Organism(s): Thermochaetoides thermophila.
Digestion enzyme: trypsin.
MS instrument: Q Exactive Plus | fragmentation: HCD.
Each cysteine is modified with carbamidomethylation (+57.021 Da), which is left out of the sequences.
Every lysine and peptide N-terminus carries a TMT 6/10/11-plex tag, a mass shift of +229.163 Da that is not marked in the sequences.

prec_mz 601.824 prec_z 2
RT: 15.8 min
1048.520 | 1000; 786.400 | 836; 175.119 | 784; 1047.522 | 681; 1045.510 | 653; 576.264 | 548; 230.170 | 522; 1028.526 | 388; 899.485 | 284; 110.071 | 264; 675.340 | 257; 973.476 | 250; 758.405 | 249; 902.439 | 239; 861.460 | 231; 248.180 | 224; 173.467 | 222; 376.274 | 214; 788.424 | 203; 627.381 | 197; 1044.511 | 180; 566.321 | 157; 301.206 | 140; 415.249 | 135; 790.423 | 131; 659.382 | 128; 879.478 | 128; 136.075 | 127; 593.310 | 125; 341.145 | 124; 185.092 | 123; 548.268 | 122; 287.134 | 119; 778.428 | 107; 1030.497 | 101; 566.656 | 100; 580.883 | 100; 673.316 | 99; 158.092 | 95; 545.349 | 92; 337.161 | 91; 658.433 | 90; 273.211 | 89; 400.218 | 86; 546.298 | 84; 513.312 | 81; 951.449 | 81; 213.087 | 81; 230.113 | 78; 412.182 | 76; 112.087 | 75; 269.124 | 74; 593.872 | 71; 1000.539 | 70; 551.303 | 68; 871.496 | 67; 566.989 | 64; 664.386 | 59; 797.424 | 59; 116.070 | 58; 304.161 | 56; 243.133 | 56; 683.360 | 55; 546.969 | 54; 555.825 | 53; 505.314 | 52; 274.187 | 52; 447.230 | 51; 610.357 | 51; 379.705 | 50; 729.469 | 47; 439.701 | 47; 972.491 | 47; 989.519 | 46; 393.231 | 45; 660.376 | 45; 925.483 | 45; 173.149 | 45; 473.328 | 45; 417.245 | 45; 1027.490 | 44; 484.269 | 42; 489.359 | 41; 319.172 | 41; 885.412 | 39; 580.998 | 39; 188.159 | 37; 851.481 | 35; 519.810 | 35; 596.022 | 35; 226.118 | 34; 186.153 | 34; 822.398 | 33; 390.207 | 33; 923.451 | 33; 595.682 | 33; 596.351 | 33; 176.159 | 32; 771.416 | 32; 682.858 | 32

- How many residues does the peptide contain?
  The peptide is 8 residues long.

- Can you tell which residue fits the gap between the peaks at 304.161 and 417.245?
  Peak-to-peak difference 113.084; matches leucine or isoleucine (L/I), residue mass 113.084.

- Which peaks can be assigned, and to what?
  y1 +R at 175.119; y2 +E at 304.161; y3 +I at 417.245; y5 +PI at 627.381; y7 +N[+0.9840]C at 902.439; b1 +A at 301.206; b3 +N[+0.9840]C at 576.264; b4 +P at 673.316; b5 +I at 786.400; b6 +I at 899.485; b7 +E at 1028.526; y1-NH3 at 158.092; y2-NH3 at 287.134; y3-NH3 at 400.218; y5-NH3 at 610.357; y7-NH3 at 885.412; a1 at 273.211; a3 at 548.268; a5 at 758.405; parent-NH3^2 at 593.310; Imm-R-NH3 at 112.087; whole tag at 230.170

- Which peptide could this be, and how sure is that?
  AN[+0.9840]CPIIER
Match confidence: confident, 99%

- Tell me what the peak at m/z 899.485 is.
  m/z 899.485 is labelled b6, which refers to the first 6 residues (ANCPII), charge 1+.

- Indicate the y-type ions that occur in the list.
  y1, y2, y3, y5 and y7.

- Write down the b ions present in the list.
  b1, b3, b4, b5, b6 and b7.